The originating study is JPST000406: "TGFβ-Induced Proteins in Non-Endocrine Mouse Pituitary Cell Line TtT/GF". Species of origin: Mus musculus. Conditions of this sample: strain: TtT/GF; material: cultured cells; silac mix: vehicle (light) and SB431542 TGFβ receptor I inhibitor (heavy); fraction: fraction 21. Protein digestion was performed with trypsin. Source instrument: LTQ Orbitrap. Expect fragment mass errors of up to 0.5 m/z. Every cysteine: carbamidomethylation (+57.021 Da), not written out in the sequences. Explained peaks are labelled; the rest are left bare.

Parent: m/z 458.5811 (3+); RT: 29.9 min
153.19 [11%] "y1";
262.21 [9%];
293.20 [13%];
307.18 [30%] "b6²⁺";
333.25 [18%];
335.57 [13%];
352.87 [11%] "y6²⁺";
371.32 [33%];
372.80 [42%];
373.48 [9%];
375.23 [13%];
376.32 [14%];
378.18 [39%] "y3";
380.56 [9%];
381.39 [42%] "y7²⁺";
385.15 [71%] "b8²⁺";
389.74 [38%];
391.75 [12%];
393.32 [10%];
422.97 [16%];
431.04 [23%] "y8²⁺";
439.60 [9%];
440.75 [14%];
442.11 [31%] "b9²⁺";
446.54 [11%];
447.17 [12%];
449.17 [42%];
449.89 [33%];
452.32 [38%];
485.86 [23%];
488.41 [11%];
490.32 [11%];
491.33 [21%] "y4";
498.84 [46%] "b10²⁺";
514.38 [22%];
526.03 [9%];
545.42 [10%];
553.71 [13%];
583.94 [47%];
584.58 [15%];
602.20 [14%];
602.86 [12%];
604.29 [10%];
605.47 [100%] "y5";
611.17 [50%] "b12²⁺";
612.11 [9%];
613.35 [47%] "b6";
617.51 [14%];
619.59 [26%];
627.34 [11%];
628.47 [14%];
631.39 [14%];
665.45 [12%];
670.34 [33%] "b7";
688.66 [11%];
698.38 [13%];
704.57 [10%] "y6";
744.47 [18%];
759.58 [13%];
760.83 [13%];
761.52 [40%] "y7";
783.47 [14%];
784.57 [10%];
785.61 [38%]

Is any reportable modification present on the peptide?
Yes. On the peptide: a heavy SILAC label on K13.

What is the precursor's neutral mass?
By the relation M = (m/z − 1.00728) × 3, M is 1372.721 Da.

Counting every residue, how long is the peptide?
Its length is 13 residues.

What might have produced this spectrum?
AHSSMVGVNLPQK(+6)
Est. probability: 0.99
Lower-ranked matches: none in contention

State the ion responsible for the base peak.
The signal at m/z 605.47 corresponds to y5, namely the last 5 residues (NLPQK), charge 1+.

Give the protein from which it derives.
Phosphoglycerate kinase 1 (Pgk1, P09411), residues 172 to 184.